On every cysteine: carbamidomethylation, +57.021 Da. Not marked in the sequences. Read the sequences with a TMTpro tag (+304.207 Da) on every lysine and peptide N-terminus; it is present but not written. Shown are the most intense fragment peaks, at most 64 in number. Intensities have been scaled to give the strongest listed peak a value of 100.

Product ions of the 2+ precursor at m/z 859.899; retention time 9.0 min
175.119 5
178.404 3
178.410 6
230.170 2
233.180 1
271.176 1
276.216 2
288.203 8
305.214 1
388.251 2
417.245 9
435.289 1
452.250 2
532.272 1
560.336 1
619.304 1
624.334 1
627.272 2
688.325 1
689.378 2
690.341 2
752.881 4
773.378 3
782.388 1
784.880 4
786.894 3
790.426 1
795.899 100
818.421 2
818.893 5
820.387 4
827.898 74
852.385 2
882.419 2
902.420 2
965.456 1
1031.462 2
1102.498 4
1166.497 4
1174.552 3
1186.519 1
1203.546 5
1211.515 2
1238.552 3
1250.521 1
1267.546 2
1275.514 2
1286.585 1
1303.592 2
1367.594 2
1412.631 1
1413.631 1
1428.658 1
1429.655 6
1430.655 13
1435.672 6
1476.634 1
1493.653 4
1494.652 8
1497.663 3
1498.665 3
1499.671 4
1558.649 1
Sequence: M[Oxidation]TAEEM[Oxidation]ASDELR [0.90]
Molecular formula: C62[13C]7H116N16[15N]2O28S2 | Share of listed intensity explained: 40% | Bonds covered: 10 of 11 | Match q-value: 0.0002 | Protein: Transcription elongation factor A protein 3 (TCEA3, O75764) | Measured neutral mass: 1717.783 Da
Identified fragments: [(175.119, "y(1)"), (271.176, "y(2)-NH3"), (288.203, "y(2)"), (305.214, "cleaved tag"), (417.245, "y(3)"), (452.250, "b(1)"), (532.272, "y(4)"), (560.336, "b(3)-CH4SO"), (619.304, "y(5)"), (624.334, "b(3)"), (689.378, "b(4)-CH4SO"), (690.341, "y(6)"), (773.378, "y(7)-CH4SO"), (818.421, "b(5)-CH4SO"), (827.898, "parent-CH4SO++"), (882.419, "b(5)"), (902.420, "y(8)-CH4SO"), (965.456, "b(6)-CH4SO"), (1031.462, "y(9)-CH4SO"), (1102.498, "y(10)-CH4SO"), (1166.497, "y(10)"), (1203.546, "y(11)-CH4SO"), (1238.552, "b(9)-CH4SO"), (1250.521, "y(11)-NH3"), (1267.546, "y(11)"), (1367.594, "b(10)-CH4SO")]

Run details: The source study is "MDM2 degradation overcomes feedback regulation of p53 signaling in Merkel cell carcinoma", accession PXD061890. Sampled organism(s): Homo sapiens. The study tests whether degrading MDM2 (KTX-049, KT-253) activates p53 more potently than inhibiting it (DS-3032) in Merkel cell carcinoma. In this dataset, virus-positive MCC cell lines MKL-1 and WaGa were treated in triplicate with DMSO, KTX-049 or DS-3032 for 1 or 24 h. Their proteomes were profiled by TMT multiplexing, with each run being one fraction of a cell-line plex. Proteins were proteolysed with trypsin. The instrument was Orbitrap Fusion Lumos, and the fragmentation method was HCD.